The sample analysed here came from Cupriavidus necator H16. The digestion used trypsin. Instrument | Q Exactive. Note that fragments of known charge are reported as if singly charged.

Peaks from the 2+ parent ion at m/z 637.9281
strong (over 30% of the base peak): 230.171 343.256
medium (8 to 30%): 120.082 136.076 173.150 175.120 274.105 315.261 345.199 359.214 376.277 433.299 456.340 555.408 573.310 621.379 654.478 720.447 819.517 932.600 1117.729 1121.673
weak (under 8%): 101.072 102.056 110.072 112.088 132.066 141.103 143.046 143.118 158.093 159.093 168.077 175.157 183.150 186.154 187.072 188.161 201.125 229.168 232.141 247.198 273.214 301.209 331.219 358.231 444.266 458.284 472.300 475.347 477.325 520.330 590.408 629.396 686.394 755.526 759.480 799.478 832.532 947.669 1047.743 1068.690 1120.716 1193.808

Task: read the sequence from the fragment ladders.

The precursor at m/z 637.9281, charge 2+, has a neutral mass of 1273.842 Da.

From a start of water plus a proton (19.018), the y ions read from the C-terminal end:
y1 376.277: +357.259 = K(+229.16)
y2 433.299: +57.022 = G
y3 520.330: +87.031 = S
y4 621.379: +101.049 = T
y5 720.447: +99.068 = V
y6 819.517: +99.070 = V
y7 932.600: +113.083 = L/I
Spacing between the final y ion and MH+: 342.25 = L/I with the terminal +229.16

b series, reading in from the N-terminus, initial value a proton (1.007):
b1 343.256: +342.249 = L/I with the terminal +229.16
b2 456.340: +113.084 = L/I
b3 555.408: +99.068 = V
b4 654.478: +99.070 = V
b5 755.526: +101.048 = T
MH+ less water exceeds the last b ion by 501.31, corresponding to an open gap

Sequence matched: (tmt)-IIVVTSGK(tmt) (theoretical mass 1273.838 Da). The mass differences alone cannot distinguish L from I.

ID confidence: confident
Annotated peaks:
m/z 230.17: intact tag
m/z 315.26: a1
m/z 343.26: b1
m/z 376.28: y1
m/z 433.30: y2
m/z 456.34: b2
m/z 520.33: y3
m/z 555.41: b3
m/z 621.38: y4
m/z 654.48: b4
m/z 720.45: y5
m/z 755.53: b5
m/z 819.52: y6
m/z 932.60: y7